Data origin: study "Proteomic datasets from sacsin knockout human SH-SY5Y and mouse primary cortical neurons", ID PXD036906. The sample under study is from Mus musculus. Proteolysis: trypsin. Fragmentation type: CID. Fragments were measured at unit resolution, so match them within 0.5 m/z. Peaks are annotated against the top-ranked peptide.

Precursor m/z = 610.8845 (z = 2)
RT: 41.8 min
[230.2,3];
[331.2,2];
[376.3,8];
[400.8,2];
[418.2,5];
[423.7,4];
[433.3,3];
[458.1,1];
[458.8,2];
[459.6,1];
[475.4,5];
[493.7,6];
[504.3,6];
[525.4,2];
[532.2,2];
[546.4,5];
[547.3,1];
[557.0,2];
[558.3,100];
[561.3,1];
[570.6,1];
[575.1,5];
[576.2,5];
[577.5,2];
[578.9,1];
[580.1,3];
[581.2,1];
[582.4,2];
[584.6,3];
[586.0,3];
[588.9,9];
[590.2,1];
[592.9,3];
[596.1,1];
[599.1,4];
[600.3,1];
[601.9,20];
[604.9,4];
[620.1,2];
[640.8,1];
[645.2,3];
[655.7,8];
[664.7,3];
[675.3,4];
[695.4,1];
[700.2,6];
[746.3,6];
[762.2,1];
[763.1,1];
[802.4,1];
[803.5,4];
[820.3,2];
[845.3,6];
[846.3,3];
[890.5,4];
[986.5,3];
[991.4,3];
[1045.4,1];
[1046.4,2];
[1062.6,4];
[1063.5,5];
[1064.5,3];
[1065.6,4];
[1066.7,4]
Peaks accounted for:
ion	m/z
y1+	376.3
y3+	546.4
y6+	803.5
y7+	890.5
b1+	331.2
b2+	418.2
b5+	675.3
b4-H2O+	558.3
prec-H2O++	601.9
y3+ iso1	547.3
Match: [TMT6plex]-TSGTVAVK[TMT6plex]
Probability correct: 99%
PTMs: a TMT 6/10/11-plex tag on the N-terminus and a TMT 6/10/11-plex tag on K8
Precursor error: +0.2 ppm
Share of listed intensity explained: 48%
Protein's organism: Mus musculus
Neutral mass: 1219.754 Da